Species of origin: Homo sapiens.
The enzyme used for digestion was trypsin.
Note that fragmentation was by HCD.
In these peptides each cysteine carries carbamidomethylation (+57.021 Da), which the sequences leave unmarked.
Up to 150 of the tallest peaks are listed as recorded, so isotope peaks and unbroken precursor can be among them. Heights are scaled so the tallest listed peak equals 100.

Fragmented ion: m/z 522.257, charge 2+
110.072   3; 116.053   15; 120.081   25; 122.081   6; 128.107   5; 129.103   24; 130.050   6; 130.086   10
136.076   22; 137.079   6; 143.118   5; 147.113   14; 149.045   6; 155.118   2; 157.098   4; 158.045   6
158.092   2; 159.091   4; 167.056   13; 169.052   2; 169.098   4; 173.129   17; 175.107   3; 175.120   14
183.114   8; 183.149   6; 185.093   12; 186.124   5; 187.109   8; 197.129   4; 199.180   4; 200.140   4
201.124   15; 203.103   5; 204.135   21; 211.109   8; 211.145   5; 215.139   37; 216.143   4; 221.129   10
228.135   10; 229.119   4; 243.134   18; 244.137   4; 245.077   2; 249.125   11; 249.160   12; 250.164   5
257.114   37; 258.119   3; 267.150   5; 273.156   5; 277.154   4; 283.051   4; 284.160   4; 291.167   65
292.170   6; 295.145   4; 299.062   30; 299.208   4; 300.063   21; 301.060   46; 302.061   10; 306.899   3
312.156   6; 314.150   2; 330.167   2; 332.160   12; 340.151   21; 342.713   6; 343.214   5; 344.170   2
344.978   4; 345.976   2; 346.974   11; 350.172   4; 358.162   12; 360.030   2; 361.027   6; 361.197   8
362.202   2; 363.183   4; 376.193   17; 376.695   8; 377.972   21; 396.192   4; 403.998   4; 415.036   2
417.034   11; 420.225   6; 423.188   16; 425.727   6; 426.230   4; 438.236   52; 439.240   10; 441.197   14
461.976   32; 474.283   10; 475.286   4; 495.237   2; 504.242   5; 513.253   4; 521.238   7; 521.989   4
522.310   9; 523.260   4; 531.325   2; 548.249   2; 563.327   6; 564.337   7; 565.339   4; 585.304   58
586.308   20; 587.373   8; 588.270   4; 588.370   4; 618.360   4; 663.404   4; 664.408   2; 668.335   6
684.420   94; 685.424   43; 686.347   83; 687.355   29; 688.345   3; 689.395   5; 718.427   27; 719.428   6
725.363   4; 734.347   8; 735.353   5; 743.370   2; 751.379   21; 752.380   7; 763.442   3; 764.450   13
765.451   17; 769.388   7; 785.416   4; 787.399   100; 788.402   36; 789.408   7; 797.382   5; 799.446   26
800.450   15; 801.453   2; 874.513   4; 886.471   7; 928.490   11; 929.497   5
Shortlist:
  [Acetyl]-DVTTFFSGK (99%)
Formula: C48H70N10O16 | Intensity explained: 46% | Bonds covered: 8 of 8
Fragment ions: 120.08 imm F; 129.10 y1-H2O+; 130.05 a1+; 130.09 y1-NH3+; 147.11 y1+; 158.05 b1+; 173.13 internal-VT-CO; 175.11 internal-TT-CO; 183.11 internal-VT-H2O; 185.09 internal-TT-H2O; 186.12 y2-H2O+; 187.11 y2-NH3+; 201.12 internal-VT; 203.10 internal-TT; 204.14 y2+; 211.11 y4-NH3++; 221.13 internal-TF-CO; 229.12 a2+; 249.13 internal-TF; 257.11 b2+; 258.12 b2+ isotope; 267.15 internal-FF-CO; 273.16 y3-H2O+; 291.17 y3+; 292.17 y3+ isotope; 295.15 internal-FF; 330.17 a3+; 332.16 internal-TTF-H2O; 340.15 b3-H2O+; 350.17 internal-TTF; 358.16 b3+; 396.19 internal-TFF; 420.23 y4-H2O+; 438.24 y4+; 439.24 y4+ isotope; 441.20 b4-H2O+; 513.25 parent-H2O++; 585.30 y5+; 586.31 y5+ isotope; 588.27 b5-H2O+; 686.35 y6+; 687.36 y6+ isotope; 769.39 y7-H2O+; 787.40 y7+; 788.40 y7+ isotope; 789.41 y7+ 2nd isotope; 886.47 y8+